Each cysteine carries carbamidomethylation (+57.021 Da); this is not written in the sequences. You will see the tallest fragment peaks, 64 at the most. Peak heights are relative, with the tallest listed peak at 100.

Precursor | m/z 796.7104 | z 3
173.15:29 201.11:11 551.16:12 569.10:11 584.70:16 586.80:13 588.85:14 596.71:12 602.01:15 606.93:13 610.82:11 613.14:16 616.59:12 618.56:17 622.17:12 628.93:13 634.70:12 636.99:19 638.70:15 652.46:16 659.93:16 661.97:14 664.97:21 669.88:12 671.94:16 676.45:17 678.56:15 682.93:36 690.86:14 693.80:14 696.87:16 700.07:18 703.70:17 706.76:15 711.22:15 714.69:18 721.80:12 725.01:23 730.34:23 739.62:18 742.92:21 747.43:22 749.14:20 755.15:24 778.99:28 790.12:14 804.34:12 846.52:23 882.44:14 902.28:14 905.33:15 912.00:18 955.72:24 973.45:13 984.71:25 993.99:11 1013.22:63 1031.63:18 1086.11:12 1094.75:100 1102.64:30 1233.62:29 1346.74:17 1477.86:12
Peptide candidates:
1) TVYGGGCSEMLMANAVMELAKR (very high)
Molecular formula: C99H166N28O32S4 | Theoretical neutral mass: 2387.1106 Da | Explained intensity: 33% | Protein's organism: Pogona vitticeps | Neutral mass: 2387.109 Da | Residues whose order the peaks leave open: T1-V2, G5-E9, N14-A15, M17-R22
Fragment matches: y20++ at 1094.75, y19++ at 1013.22, y10 at 1102.64, a2 at 173.15, y11 at 1233.62, y18++ at 984.71, y7 at 846.52, y6 at 747.43, y9 at 1031.63, y13++ at 739.62, y12 at 1346.74, y13 at 1477.86, b2 at 201.11

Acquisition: Biological source: Pogona vitticeps. Digestion was done with trypsin. What were the spectra measured on? Orbitrap Fusion Lumos. Low-resolution MS/MS; allow 0.5 m/z on fragment masses.